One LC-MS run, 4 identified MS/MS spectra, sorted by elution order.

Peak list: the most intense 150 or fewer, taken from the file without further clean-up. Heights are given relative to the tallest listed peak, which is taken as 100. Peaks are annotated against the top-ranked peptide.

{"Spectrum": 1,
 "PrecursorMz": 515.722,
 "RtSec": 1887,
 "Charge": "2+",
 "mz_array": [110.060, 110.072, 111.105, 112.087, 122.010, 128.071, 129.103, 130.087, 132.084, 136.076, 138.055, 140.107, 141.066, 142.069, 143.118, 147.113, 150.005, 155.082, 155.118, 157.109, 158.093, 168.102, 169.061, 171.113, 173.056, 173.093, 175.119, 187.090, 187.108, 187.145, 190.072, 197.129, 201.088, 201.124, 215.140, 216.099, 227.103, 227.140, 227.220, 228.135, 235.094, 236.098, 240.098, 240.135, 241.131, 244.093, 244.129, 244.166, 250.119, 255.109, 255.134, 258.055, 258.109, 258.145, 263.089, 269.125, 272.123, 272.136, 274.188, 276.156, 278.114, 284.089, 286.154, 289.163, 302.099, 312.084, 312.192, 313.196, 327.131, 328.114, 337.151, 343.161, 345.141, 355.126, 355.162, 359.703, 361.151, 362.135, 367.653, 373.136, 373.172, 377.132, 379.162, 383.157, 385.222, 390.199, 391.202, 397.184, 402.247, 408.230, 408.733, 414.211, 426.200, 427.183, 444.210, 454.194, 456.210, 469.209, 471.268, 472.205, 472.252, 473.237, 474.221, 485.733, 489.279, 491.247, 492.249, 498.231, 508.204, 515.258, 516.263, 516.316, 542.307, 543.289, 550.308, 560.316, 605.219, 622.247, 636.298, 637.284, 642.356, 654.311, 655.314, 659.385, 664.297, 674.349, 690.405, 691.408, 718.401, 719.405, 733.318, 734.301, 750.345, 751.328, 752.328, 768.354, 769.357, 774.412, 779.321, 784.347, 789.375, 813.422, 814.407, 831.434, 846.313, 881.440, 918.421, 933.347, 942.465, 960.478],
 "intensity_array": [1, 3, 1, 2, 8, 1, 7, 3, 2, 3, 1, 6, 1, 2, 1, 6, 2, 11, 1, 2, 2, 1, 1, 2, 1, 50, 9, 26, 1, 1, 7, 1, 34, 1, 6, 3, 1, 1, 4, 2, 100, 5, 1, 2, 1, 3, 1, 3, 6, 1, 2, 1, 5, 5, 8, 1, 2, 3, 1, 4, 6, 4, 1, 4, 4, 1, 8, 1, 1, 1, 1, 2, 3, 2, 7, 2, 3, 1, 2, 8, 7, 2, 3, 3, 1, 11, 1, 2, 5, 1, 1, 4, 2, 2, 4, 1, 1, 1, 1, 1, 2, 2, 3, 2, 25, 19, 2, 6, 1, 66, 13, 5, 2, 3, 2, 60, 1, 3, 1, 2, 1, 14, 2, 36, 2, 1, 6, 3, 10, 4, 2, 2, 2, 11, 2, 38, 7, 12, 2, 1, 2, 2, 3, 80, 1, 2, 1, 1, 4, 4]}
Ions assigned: [(147.113, "y1 +K"), (276.156, "y2 +E"), (390.199, "y3 +N"), (491.247, "y4 +T"), (654.311, "y5 +Y"), (768.354, "y6 +N"), (881.440, "y7 +I"), (263.089, "b2 +C[+45.9877]I"), (377.132, "b3 +N"), (129.103, "y1-H2O"), (130.087, "y1-NH3"), (258.145, "y2-H2O"), (373.172, "y3-NH3"), (473.237, "y4-H2O"), (474.221, "y4-NH3"), (636.298, "y5-H2O"), (637.284, "y5-NH3"), (750.345, "y6-H2O"), (751.328, "y6-NH3"), (122.010, "a1"), (235.094, "a2"), (327.131, "int TNE-H2O"), (345.141, "int TNE"), (361.151, "int NYT-H2O"), (379.162, "int NYT"), (492.249, "int INYT"), (508.204, "int YTNE"), (136.076, "Imm-Y"), (236.098, "a2 M+1"), (391.202, "y3 M+1"), (655.314, "y5 M+1"), (752.328, "y6-NH3 M+1"), (769.357, "y6 M+1")]
Plausible peptides:
1. C[+45.9877]INYTNEK	fairly high
Observed mass: 1029.429 Da

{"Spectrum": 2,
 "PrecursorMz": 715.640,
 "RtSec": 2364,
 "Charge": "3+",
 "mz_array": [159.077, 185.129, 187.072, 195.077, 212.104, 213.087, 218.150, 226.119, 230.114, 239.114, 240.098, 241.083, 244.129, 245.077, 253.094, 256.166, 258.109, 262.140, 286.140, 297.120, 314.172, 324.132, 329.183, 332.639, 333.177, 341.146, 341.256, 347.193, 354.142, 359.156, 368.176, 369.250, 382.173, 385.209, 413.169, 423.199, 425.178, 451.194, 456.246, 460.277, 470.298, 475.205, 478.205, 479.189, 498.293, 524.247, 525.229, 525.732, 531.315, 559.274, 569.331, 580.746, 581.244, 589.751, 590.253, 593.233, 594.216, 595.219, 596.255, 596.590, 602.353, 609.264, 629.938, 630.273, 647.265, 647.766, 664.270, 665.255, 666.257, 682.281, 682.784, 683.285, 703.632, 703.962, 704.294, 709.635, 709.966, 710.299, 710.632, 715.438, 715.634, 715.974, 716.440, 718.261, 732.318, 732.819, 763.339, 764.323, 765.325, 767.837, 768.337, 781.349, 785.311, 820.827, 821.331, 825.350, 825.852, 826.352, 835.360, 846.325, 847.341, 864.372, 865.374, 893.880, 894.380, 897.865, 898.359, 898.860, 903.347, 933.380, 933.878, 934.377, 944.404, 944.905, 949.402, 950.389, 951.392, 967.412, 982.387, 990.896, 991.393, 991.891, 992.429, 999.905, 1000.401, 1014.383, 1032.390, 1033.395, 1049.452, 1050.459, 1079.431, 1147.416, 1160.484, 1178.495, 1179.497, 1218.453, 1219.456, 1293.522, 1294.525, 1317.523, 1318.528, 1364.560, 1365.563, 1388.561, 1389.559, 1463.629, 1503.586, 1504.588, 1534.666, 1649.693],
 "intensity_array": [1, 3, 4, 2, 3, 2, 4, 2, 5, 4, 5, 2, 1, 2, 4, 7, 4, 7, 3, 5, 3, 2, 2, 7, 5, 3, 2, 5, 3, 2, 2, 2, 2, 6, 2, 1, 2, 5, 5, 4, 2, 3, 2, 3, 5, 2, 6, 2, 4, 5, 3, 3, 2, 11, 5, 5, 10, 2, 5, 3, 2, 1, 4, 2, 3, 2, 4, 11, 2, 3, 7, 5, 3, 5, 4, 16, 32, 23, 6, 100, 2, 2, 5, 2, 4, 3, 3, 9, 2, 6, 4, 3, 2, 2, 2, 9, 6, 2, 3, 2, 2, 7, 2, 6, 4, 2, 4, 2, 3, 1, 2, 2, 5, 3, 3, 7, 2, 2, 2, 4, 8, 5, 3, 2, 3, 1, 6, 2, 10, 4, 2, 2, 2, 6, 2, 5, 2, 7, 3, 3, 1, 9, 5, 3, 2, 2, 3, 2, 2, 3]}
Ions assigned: [(262.140, "y2 +DK"), (333.177, "y3 +A"), (559.274, "y5 +PE"), (864.372, "y7 +C[+45.9877]R"), (992.429, "y8 +Q"), (1049.452, "y9 +G"), (525.229, "y9^2"), (1178.495, "y10 +E"), (589.751, "y10^2"), (1293.522, "y11 +D"), (647.265, "y11^2"), (1364.560, "y12 +A"), (682.784, "y12^2"), (1463.629, "y13 +V"), (732.318, "y13^2"), (1534.666, "y14 +A"), (767.837, "y14^2"), (1649.693, "y15 +D"), (825.350, "y15^2"), (893.880, "y16^2 +H"), (596.255, "y16^3"), (944.404, "y17^2 +T"), (629.938, "y17^3"), (258.109, "b2 +QE"), (359.156, "b3 +T"), (682.281, "b6 +HDA"), (781.349, "b7 +V"), (967.412, "b9 +AD"), (999.905, "b18^2"), (244.129, "y2-H2O"), (847.341, "y7-NH3"), (1160.484, "y10-H2O"), (580.746, "y10-H2O^2"), (240.098, "b2-H2O"), (241.083, "b2-NH3"), (341.146, "b3-H2O"), (478.205, "b4-H2O"), (479.189, "b4-NH3"), (593.233, "b5-H2O"), (594.216, "b5-NH3"), (297.120, "b5-H2O^2"), (664.270, "b6-H2O"), (665.255, "b6-NH3"), (332.639, "b6-H2O^2"), (763.339, "b7-H2O"), (764.323, "b7-NH3"), (382.173, "b7-H2O^2"), (835.360, "b8-NH3"), (949.402, "b9-H2O"), (950.389, "b9-NH3"), (475.205, "b9-H2O^2"), (1079.431, "b10-NH3"), (785.311, "b14-NH3^2"), (897.865, "b16-H2O^2"), (898.359, "b16-NH3^2"), (933.380, "b17-H2O^2"), (990.896, "b18-H2O^2"), (991.393, "b18-NH3^2"), (230.114, "a2"), (709.635, "p-H2O^3"), (709.966, "p-NH3^3"), (715.634, "p^3"), (159.077, "int DA-CO"), (187.072, "int DA"), (239.114, "int TH"), (245.077, "int DE"), (253.094, "int HD"), (286.140, "int DAV"), (324.132, "int HDA"), (354.142, "int THD"), (413.169, "int PEAD"), (423.199, "int HDAV"), (425.178, "int THDA"), (525.732, "y9^2 M+1"), (581.244, "y10-H2O^2 M+1"), (590.253, "y10^2 M+1"), (595.219, "b5-NH3 M+1"), (596.590, "y16^3 M+1"), (630.273, "y17^3 M+1"), (647.766, "y11^2 M+1"), (666.257, "b6-NH3 M+1"), (683.285, "y12^2 M+1"), (710.299, "p-NH3^3 M+1"), (710.632, "p-NH3^3 M+2"), (715.974, "p^3 M+1"), (732.819, "y13^2 M+1"), (765.325, "b7-NH3 M+1"), (768.337, "y14^2 M+1"), (825.852, "y15^2 M+1"), (826.352, "y15^2 M+2"), (865.374, "y7 M+1"), (894.380, "y16^2 M+1"), (898.860, "b16-NH3^2 M+1"), (933.878, "b17-H2O^2 M+1"), (934.377, "b17-H2O^2 M+2"), (944.905, "y17^2 M+1"), (951.392, "b9-NH3 M+1"), (991.891, "b18-NH3^2 M+1"), (1000.401, "b18^2 M+1"), (1050.459, "y9 M+1"), (1179.497, "y10 M+1"), (1294.525, "y11 M+1"), (1365.563, "y12 M+1")]
Plausible peptides:
1. QETHDAVADEGQC[+45.9877]RPEADK	fairly high
Observed mass: 2143.898 Da

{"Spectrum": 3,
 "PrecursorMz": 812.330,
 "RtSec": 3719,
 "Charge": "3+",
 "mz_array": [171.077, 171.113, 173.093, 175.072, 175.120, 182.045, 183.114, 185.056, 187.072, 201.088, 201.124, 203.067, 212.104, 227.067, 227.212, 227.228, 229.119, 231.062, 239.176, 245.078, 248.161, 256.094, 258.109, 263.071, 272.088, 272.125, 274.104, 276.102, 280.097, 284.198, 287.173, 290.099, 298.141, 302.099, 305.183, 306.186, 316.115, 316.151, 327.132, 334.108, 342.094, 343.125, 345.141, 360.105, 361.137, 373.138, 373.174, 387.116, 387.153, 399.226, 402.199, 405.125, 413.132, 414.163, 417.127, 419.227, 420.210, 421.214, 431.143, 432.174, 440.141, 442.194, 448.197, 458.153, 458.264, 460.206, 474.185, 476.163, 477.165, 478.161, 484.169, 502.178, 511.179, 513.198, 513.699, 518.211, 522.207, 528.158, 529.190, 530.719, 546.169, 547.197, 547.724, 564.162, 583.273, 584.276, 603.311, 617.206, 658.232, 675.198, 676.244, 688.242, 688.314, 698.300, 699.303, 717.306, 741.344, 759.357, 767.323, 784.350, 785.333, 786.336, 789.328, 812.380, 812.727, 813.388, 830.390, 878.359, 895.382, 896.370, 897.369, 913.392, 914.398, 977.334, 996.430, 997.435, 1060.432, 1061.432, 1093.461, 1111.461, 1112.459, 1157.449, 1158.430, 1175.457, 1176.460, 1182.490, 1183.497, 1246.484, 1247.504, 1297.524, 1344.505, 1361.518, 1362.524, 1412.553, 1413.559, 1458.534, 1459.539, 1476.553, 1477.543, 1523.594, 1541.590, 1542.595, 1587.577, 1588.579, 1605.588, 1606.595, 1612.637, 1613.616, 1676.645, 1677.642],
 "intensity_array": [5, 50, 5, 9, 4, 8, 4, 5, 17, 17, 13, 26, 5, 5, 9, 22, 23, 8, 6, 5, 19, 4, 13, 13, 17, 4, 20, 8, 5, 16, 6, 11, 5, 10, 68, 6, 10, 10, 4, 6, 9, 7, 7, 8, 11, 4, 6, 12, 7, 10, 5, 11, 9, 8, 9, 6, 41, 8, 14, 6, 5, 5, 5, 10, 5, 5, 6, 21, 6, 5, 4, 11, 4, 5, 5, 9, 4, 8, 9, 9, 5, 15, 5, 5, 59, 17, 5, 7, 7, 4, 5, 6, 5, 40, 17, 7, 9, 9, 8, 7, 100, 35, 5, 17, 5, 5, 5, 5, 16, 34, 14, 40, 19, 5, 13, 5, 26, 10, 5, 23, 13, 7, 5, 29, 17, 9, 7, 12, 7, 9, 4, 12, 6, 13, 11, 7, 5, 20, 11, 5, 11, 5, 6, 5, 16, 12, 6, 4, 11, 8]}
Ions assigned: [(248.161, "y2 +TK"), (305.183, "y3 +G"), (420.210, "y4 +N(+0.98)"), (583.273, "y5 +Y"), (698.300, "y6 +D"), (785.333, "y7 +S"), (913.392, "y8 +Q"), (1060.432, "y9 +M(+15.99)"), (530.719, "y9^2"), (1175.457, "y10 +D"), (1246.484, "y11 +A"), (1361.518, "y12 +D"), (1476.553, "y13 +D"), (1605.588, "y14 +E"), (171.113, "b2 +GI"), (284.198, "b3 +I"), (399.226, "b4 +D"), (688.314, "b7 +SSD"), (759.357, "b8 +A"), (830.390, "b9 +A"), (287.173, "y3-H2O"), (402.199, "y4-H2O"), (767.323, "y7-H2O"), (895.382, "y8-H2O"), (896.370, "y8-NH3"), (448.197, "y8-H2O^2"), (996.430, "y9-CH4SO"), (522.207, "y9-NH3^2"), (1111.461, "y10-CH4SO"), (1157.449, "y10-H2O"), (1158.430, "y10-NH3"), (1182.490, "y11-CH4SO"), (1297.524, "y12-CH4SO"), (1344.505, "y12-NH3"), (1412.553, "y13-CH4SO"), (1458.534, "y13-H2O"), (1541.590, "y14-CH4SO"), (1587.577, "y14-H2O"), (1612.637, "y15-CH4SO"), (741.344, "b8-H2O"), (173.093, "int AE-CO"), (175.072, "int SS"), (185.056, "int DS-H2O"), (187.072, "int DA"), (201.088, "int AE"), (201.124, "int ID-CO"), (203.067, "int DS"), (227.067, "int ED-H2O"), (229.119, "int ID"), (231.062, "int DD"), (245.078, "int ED"), (256.094, "int SDA-H2O"), (258.109, "int DAA"), (263.071, "int DM(+15.99)"), (272.088, "int DSS-H2O"), (272.125, "int AAE"), (274.104, "int SDA"), (276.102, "int M(+15.99)Q"), (290.099, "int DSS"), (298.141, "int IDS-H2O"), (302.099, "int DDA"), (316.115, "int AED"), (316.151, "int IDS"), (334.108, "int ADM(+15.99)"), (342.094, "int EDD-H2O"), (345.141, "int SDAA"), (360.105, "int EDD"), (361.137, "int SSDA"), (387.153, "int DAAE"), (405.125, "int DSSD"), (417.127, "int DDAD"), (431.143, "int AEDD"), (478.161, "int DM(+15.99)QS"), (306.186, "y3 M+1"), (421.214, "y4 M+1"), (584.276, "y5 M+1"), (699.303, "y6 M+1"), (786.336, "y7 M+1"), (897.369, "y8-NH3 M+1"), (914.398, "y8 M+1"), (997.435, "y9-CH4SO M+1"), (1061.432, "y9 M+1"), (1112.459, "y10-CH4SO M+1"), (1176.460, "y10 M+1"), (1183.497, "y11-CH4SO M+1"), (1362.524, "y12 M+1"), (1413.559, "y13-CH4SO M+1"), (1459.539, "y13-H2O M+1"), (1542.595, "y14-CH4SO M+1"), (1588.579, "y14-H2O M+1"), (1606.595, "y14 M+1")]
Plausible peptides:
1. GIIDSSDAAEDDADM(+15.99)QSDYN(+0.98)GTK	high
Modifications: oxidation on M15 and deamidation on N20
Bonds covered: 18 of 22
Observed mass: 2433.968 Da
Residues the ladder does not order: G1-I2, S5-D7, T22-K23

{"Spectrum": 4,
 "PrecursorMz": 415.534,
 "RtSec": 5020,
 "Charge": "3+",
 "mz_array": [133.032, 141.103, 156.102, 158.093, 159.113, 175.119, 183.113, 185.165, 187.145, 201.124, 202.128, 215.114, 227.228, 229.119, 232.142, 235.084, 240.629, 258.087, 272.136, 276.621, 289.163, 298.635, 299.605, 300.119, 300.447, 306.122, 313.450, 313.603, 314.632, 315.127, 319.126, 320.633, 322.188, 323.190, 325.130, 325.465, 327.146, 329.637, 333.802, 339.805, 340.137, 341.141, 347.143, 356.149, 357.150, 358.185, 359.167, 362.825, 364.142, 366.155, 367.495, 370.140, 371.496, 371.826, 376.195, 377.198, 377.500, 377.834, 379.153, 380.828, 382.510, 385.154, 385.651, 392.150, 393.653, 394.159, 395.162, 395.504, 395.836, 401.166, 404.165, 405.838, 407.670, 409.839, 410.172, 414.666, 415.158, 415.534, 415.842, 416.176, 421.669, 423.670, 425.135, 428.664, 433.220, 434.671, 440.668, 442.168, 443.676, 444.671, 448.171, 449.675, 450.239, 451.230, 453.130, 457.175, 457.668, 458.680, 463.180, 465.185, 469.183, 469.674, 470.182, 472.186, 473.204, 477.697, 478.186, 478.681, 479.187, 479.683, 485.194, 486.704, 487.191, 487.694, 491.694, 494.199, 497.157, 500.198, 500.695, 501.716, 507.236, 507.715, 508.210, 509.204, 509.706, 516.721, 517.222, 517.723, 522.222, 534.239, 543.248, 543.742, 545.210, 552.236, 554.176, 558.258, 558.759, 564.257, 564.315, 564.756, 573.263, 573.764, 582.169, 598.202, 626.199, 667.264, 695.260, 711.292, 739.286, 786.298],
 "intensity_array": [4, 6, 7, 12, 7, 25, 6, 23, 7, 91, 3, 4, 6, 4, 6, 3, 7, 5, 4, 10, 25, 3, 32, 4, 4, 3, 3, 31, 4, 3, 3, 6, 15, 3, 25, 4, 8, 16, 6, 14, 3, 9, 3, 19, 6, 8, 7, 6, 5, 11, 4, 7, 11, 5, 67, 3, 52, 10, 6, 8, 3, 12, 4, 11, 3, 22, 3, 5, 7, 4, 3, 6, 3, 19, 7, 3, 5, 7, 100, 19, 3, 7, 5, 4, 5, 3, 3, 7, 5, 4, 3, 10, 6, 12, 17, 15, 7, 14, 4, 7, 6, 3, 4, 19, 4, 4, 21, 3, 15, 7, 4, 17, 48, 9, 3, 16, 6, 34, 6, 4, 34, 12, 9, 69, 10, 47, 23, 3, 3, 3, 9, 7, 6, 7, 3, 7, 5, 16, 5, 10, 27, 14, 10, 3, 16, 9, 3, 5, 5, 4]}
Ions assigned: [(175.119, "y1 +R"), (322.188, "y2 +F"), (451.230, "y3 +E"), (564.315, "y4 +L"), (423.670, "y6^2 +D(+37.95)E"), (473.204, "y7^2 +V"), (516.721, "y8^2 +S"), (573.263, "y9^2 +I"), (382.510, "y9^3"), (552.236, "b5"), (158.093, "y1-NH3"), (433.220, "y3-H2O"), (507.715, "y8-H2O^2"), (564.257, "y9-H2O^2"), (185.165, "a2"), (415.534, "p^3"), (323.190, "y2 M+1"), (517.222, "y8^2 M+1"), (517.723, "y8^2 M+2"), (564.756, "y9-H2O^2 M+1"), (573.764, "y9^2 M+1")]
Plausible peptides:
1. VISVDELEFR with a calcium ion in place of two protons (+37.947 Da); the site is not settled	fairly high
Observed mass: 1243.580 Da

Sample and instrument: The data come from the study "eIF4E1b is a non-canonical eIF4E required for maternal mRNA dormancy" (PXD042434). organism=Danio rerio. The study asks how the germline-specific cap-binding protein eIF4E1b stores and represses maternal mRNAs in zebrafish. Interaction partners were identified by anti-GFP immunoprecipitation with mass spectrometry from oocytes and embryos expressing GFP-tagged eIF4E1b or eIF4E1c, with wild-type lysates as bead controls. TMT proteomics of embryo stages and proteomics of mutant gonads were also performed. Protease used: trypsin. Ion dissociation was performed by HCD.